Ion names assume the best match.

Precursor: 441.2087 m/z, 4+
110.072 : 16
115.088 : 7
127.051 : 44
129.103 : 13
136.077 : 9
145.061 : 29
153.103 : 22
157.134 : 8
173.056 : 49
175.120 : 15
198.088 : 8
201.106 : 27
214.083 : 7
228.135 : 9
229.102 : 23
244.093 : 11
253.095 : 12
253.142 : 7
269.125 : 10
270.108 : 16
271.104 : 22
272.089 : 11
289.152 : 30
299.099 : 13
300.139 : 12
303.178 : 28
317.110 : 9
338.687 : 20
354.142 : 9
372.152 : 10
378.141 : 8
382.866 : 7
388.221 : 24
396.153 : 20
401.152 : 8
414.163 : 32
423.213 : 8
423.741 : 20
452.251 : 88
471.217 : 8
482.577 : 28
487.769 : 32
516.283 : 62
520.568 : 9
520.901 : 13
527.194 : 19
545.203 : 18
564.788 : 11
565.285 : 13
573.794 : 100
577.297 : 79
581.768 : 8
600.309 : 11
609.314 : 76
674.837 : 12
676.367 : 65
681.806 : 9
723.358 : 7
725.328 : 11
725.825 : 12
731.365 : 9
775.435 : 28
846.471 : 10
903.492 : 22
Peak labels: y1 175.120, y2 303.178, y4 577.297, y4(2+) 289.152, y5 676.367, y5(2+) 338.687, y6 775.435, y6(2+) 388.221, y7 846.471, y7(2+) 423.741, y8 903.492, y8(2+) 452.251, y9(2+) 487.769, y10(2+) 516.283, y11(2+) 573.794, y11(3+) 382.866, y12(2+) 609.314, y13(2+) 674.837, y14(2+) 723.358, y14(3+) 482.577, b2 173.056, b4 317.110, b5 414.163, b6 545.203, y3-NH3 423.213, y11-NH3(2+) 565.285, b4-H2O 299.099, b5-H2O 396.153, b6-H2O 527.194, a2 145.061, internal-PM-CO 201.106, internal-GAV 228.135, internal-PM 229.102, internal-AN(+0.98)G 244.093, internal-PMA 300.139, immonium H 110.072
Possible peptides:
#1 GDGSPMAN(+0.98)GAGAVVHHQR - firm
Modified residues: deamidation on N8 | Molecular formula: C71H112N26O25S | Calculated monoisotopic mass: 1760.8013 Da | Explained intensity: 76% | Backbone bonds with an ion: 14 of 17 | Protein's organism: Homo sapiens | Neutral mass: 1760.806 Da | Order taken from the database: G1-D2, G3-S4

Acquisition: The origin of the sample is Homo sapiens. Ions fragmented via HCD.